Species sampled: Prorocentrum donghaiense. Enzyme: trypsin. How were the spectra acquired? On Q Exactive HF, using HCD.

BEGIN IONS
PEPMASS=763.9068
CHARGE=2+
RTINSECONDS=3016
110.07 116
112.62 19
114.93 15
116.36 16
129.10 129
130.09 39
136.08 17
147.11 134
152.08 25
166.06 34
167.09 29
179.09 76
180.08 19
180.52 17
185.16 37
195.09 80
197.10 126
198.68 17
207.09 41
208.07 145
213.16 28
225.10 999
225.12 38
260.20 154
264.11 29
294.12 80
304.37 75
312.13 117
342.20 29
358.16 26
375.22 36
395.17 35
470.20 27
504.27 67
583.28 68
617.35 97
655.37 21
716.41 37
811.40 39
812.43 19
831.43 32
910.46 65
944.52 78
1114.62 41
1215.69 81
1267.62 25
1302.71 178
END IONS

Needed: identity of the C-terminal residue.
It is lysine (K).

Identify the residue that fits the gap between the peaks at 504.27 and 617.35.
The observed gap, 113.08, agrees with the residue mass of leucine or isoleucine (L/I), 113.08.

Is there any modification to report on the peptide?
No.

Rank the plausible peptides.
SHSTGILDVLEDLK - almost certain

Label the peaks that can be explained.
b2 = 225.10; y12 = 1302.71; y2 = 260.20; y1 = 147.11; y1-H2O = 129.10; a2 = 197.10; b3 = 312.13; imm H = 110.07; y5 = 617.35; y11 = 1215.69; b3-H2O = 294.12; y8 = 944.52; b6 = 583.28; y4 = 504.27; b9 = 910.46; y10 = 1114.62; b2-H2O = 207.09; b8 = 811.40; y1-NH3 = 130.09; y6 = 716.41; VL-CO internal = 185.16; y3 = 375.22; b4-H2O = 395.17; y7 = 831.43; ILD internal = 342.20; VL internal = 213.16; b5 = 470.20; LED internal = 358.16; b12 = 1267.62

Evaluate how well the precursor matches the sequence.
We calculate m/z 763.9067, so the error is +0.2 ppm.